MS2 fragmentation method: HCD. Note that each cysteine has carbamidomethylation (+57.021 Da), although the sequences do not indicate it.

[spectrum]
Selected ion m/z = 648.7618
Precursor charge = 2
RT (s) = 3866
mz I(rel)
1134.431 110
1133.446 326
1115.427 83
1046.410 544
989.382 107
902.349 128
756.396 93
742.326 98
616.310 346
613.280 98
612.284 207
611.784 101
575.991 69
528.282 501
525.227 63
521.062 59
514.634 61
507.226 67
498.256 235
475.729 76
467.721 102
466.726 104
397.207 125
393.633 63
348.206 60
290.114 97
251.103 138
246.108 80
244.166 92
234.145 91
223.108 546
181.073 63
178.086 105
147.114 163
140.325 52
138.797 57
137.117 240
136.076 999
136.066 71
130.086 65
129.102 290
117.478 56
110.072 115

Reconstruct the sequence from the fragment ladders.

With a charge of 2+, the precursor at m/z 648.7618 amounts to 1295.509 Da as a neutral molecule.

In the y series, reading runs from the C-terminus and begins at water plus a proton (19.018):
y1 147.114: +128.096 = K
y2 234.145: +87.031 = S
y3 397.207: +163.062 = Y
y4 498.256: +101.049 = T
y5 613.280: +115.024 = a gap consistent with D
y6 742.326: +129.046 = E
y7 902.349: +160.023 = C(+57.02)
y8 989.382: +87.033 = S
y9 1046.410: +57.028 = G
y10 1133.446: +87.036 = S
The last y ion falls 163.07 short of MH+, which corresponds to Y

Sequence with mass gaps: YSGSCE{115.024}TYSK.

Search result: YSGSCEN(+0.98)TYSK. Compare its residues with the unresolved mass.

N(+0.98) weighs 115.027, for the gap of 115.024.
The peptide's calculated mass is 1295.498 Da.

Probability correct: 0.90
Ions assigned: 136.076 = immonium Y | 223.108 = a2 | 1046.410 = y9 | 1133.446 = y10 | 129.102 = y1-H2O | 498.256 = y4 | 147.114 = y1 | 251.103 = b2 | 902.349 = y7 | 397.207 = y3 | 989.382 = y8 | 613.280 = y5 | 742.326 = y6 | 290.114 = b3-H2O | 234.145 = y2 | 1115.427 = y10-H2O | 130.086 = y1-NH3